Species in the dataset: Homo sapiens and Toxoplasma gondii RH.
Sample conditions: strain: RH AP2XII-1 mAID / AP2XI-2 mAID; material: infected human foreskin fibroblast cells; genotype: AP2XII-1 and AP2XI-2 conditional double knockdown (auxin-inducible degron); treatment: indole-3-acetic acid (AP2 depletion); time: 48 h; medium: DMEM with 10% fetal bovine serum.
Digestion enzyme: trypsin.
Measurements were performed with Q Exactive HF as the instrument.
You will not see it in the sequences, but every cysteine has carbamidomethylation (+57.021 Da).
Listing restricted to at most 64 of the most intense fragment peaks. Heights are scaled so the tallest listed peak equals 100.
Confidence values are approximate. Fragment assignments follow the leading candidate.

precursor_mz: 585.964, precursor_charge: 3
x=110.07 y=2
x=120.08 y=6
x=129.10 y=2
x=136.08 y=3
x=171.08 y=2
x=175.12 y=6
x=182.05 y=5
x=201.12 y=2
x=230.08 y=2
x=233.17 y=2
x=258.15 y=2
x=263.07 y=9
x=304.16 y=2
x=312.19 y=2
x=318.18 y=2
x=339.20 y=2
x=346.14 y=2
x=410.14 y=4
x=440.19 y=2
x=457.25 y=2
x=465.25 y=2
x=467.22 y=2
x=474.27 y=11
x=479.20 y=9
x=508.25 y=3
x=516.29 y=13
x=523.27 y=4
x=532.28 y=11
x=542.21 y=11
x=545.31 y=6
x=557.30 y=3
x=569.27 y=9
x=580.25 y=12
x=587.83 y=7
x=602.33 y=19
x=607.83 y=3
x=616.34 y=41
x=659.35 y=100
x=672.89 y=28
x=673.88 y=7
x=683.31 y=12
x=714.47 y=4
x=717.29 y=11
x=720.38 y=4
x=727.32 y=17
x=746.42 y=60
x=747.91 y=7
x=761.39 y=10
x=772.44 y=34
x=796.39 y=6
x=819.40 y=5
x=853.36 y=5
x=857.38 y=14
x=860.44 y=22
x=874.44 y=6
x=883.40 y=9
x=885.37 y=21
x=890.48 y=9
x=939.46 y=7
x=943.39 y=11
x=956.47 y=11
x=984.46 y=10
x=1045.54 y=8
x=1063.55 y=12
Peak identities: no ion series assigned
Possible identities: unknown
Measured neutral mass: 1754.870 Da